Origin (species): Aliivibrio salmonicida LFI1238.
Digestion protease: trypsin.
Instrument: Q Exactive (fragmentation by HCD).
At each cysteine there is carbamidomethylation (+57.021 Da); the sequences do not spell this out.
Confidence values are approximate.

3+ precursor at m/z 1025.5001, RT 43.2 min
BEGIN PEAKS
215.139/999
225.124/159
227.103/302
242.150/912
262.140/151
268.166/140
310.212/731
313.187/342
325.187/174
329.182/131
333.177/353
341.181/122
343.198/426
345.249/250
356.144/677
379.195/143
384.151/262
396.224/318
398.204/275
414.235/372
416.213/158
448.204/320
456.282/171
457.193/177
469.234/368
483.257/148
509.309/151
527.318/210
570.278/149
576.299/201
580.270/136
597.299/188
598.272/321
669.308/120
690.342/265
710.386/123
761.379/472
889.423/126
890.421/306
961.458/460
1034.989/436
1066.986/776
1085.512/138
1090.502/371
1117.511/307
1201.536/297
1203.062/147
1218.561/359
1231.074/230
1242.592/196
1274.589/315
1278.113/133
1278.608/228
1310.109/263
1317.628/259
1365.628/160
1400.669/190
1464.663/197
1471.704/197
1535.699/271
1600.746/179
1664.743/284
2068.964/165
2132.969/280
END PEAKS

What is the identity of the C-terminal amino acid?
Lysine [K].

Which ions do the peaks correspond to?
215.139 b2, 227.103 internal PE, 242.150 internal IQ, 262.140 y2, 310.212 b3-H2O, 313.187 internal IQA, 325.187 internal TIQ-H2O, 329.182 internal GGLT, 333.177 y3, 343.198 internal TIQ, 356.144 internal PEE, 414.235 internal TIQA, 448.204 y4, 456.282 b4, 457.193 internal TPEE, 509.309 b5-H2O, 527.318 b5, 576.299 y5, 598.272 internal PEEIE, 669.308 internal PEEIEA, 690.342 y6, 710.386 b8-H2O, 761.379 y7, 889.423 y16++, 890.421 y8, 961.458 y9, 1034.989 y19-CH4SO++, 1066.986 y19++, 1085.512 y20-CH4SO++, 1090.502 y10, 1117.511 y20++, 1201.536 y11-NH3, 1218.561 y11, 1231.074 y23++, 1242.592 y24-CH4SO++, 1274.589 y24++, 1278.113 y25-CH4SO++, 1278.608 y25-CH4SO++ iso1, 1310.109 y25++, 1317.628 y12, 1365.628 y26-NH3++, 1400.669 y13-CH4SO, 1464.663 y13, 1471.704 y14-CH4SO, 1535.699 y14, 1600.746 y15-CH4SO, 1664.743 y15, 2068.964 y19-CH4SO, 2132.969 y19

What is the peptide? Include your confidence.
ITIQASGGLTPEEIEAM(ox)VQEAEANKDADK (0.99)